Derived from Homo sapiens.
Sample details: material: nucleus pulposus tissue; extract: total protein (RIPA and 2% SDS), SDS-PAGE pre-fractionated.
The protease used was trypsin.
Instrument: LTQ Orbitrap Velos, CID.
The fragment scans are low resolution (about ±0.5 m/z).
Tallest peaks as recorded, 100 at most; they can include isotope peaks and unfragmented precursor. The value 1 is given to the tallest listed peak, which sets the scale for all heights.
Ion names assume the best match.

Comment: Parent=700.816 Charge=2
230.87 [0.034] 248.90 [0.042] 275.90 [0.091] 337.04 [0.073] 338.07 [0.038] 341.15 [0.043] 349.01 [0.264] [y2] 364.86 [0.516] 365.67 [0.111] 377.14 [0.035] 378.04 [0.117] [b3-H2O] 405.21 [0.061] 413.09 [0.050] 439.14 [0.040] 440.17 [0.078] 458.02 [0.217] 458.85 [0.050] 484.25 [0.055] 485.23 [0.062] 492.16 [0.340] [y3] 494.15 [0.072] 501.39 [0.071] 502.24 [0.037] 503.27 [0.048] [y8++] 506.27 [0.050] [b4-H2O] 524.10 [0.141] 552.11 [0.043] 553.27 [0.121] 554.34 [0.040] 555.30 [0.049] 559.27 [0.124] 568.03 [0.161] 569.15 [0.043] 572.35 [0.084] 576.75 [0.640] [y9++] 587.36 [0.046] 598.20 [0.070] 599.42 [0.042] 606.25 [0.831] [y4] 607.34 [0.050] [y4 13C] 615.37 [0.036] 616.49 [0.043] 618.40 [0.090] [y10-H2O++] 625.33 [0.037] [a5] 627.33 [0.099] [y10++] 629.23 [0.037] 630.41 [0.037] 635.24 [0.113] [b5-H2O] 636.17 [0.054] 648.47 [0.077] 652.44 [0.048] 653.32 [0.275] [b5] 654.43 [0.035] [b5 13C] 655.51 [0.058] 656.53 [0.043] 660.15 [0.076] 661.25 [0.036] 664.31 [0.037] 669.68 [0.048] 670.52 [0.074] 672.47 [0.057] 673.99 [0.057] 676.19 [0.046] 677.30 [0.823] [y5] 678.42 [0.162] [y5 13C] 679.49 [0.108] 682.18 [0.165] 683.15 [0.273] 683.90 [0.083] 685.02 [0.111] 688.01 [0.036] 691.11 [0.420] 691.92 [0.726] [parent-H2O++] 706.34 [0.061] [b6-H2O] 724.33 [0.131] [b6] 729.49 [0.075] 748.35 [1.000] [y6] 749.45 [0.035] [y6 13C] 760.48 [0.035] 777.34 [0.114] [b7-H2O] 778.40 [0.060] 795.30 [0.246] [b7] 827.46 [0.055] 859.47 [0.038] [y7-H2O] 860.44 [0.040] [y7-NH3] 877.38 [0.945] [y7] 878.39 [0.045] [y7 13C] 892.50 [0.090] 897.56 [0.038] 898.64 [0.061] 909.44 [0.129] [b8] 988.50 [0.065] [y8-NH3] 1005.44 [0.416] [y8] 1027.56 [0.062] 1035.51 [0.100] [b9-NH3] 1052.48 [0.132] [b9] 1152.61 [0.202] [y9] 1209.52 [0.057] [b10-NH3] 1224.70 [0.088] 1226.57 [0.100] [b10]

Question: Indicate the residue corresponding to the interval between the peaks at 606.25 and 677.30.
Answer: That is a gap of 71.05, so it matches alanine (A) (residue mass 71.04).

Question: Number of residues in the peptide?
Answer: It contains 11 residues.

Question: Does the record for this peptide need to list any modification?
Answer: Yes. Modification(s): methylation on E9 and propionamide on C10.

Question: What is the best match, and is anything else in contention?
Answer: FTFQEAANE[Methyl]C[Propionamide]R
Confidence: 90%

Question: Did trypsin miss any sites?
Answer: Zero missed sites.

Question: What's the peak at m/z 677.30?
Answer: Ion: y5. m/z: 677.30. Corresponds to the last 5 residues (ANECR), charge 1+.